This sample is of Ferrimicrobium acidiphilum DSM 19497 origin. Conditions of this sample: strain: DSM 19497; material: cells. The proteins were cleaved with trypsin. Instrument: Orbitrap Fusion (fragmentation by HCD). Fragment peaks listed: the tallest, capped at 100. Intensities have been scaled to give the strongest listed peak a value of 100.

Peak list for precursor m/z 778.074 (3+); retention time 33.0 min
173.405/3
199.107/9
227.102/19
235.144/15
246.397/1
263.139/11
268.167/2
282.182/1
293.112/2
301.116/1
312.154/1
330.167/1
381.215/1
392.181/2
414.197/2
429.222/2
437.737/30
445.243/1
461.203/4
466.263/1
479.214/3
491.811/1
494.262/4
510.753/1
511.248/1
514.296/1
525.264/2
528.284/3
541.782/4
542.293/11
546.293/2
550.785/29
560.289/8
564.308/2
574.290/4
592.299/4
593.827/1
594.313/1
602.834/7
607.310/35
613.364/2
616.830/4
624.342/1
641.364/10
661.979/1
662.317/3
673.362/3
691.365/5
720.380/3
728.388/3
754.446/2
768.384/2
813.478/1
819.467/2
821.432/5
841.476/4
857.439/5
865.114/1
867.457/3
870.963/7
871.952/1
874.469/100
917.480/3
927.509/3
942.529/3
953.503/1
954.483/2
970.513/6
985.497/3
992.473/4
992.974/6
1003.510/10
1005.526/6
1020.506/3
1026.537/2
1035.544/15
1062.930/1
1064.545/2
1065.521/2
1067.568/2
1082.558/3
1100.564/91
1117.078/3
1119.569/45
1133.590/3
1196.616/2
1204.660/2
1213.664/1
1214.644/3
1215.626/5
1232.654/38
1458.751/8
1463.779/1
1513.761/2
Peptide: VYESIVKGENIPEPGIPESFK [confident]
Modifications: none
Chemical formula: C107H166N24O34
Matched intensity: 82%
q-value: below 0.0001
Species: Ferrimicrobium acidiphilum
Order not shown by the fragments: G8-E9, P14-I16, P17-E18, S19-K21
Peak identities:
m/z 381.215: y3 +SFK
m/z 607.310: y5 +PE
m/z 874.469: y8 +PGI
m/z 437.737: y8²⁺
m/z 1003.510: y9 +E
m/z 1100.564: y10 +P
m/z 550.785: y10²⁺
m/z 1513.761: y14
m/z 821.432: y15²⁺ +K
m/z 870.963: y16²⁺ +V
m/z 927.509: y17²⁺ +I
m/z 1035.544: y19²⁺ +ES
m/z 1117.078: y20²⁺ +Y
m/z 263.139: b2 +VY
m/z 392.181: b3 +E
m/z 479.214: b4 +S
m/z 592.299: b5 +I
m/z 691.365: b6 +V
m/z 819.467: b7 +K
m/z 1005.526: b9 +GE
m/z 1119.569: b10 +N
m/z 560.289: b10²⁺
m/z 1232.654: b11 +I
m/z 616.830: b11²⁺
m/z 1458.751: b13 +PE
m/z 857.439: y8-NH3
m/z 429.222: y8-NH3²⁺
m/z 985.497: y9-H2O
m/z 1082.558: y10-H2O
m/z 541.782: y10-H2O²⁺
m/z 1196.616: y11-NH3
m/z 1026.537: y19-H2O²⁺
m/z 461.203: b4-H2O
m/z 574.290: b5-H2O
m/z 673.362: b6-H2O
m/z 494.262: b9-H2O²⁺
m/z 1214.644: b11-H2O
m/z 1215.626: b11-NH3
m/z 235.144: a2
m/z 564.308: a5
m/z 1204.660: a11
m/z 199.107: internal PE-CO
m/z 227.102: internal PE
m/z 268.167: internal PGI
m/z 293.112: internal YE
m/z 301.116: internal GEN
m/z 312.154: internal ESI-H2O
m/z 330.167: internal ESI
m/z 414.197: internal GENI